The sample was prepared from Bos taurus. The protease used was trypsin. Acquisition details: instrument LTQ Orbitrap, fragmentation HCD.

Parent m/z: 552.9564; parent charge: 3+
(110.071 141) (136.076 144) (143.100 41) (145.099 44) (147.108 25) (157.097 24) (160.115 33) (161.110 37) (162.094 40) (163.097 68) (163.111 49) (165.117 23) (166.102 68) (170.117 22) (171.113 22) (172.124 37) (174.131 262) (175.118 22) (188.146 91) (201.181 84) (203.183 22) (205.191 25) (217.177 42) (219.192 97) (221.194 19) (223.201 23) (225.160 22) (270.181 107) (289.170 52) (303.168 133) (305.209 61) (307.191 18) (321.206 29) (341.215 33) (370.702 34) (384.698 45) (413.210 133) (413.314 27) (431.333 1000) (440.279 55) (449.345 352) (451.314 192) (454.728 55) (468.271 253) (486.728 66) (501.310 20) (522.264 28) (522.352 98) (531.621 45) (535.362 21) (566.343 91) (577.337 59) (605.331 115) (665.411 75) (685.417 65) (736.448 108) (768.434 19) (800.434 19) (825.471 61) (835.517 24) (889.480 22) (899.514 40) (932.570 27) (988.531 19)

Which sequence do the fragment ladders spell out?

Given a precursor m/z of 552.9564 and a charge of 3+, the neutral mass equals 1655.847 Da.

y ions, from the C-terminus, starting at water plus a proton (19.018):
y1 451.314: +432.296 = K(+304.21)
y2 522.352: +71.038 = A
y3 685.417: +163.065 = Y
y5 889.480: +204.063 = possibly C + T, or G + M(+15.99)
Mass difference, last y ion to MH+: 767.37 = a stretch that the mass alone does not identify

We read the b series from the N-terminus, starting from a proton (1.007):
b1 468.271: +467.264 = Y with the terminal +304.21
b2 605.331: +137.060 = H

Between the cleavages of b 605.331 and y 889.480, by the precursor mass: 163.05 = Y

These steps get as far as [+304.2054]-YHY[gap 204.063]YAK[+304.2054], leaving the gaps open.

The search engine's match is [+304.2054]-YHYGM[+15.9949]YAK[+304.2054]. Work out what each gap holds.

GM[+15.9949] accounts for the 204.063 gap (calc. 204.057).
Calculated mass 1655.859 Da; observed 1655.847 Da.

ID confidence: very strong, 99%
What each peak is:
  110.071 H immonium
  136.076 Y immonium
  303.168 b2++
  305.209 intact tag
  384.698 b3++
  413.210 b4++
  440.279 a1
  451.314 y1
  468.271 b1
  486.728 b5++
  522.352 y2
  531.621 p-CH4SO+++
  577.337 a2
  605.331 b2
  685.417 y3
  825.471 y5-CH4SO
  889.480 y5
  988.531 y6-CH4SO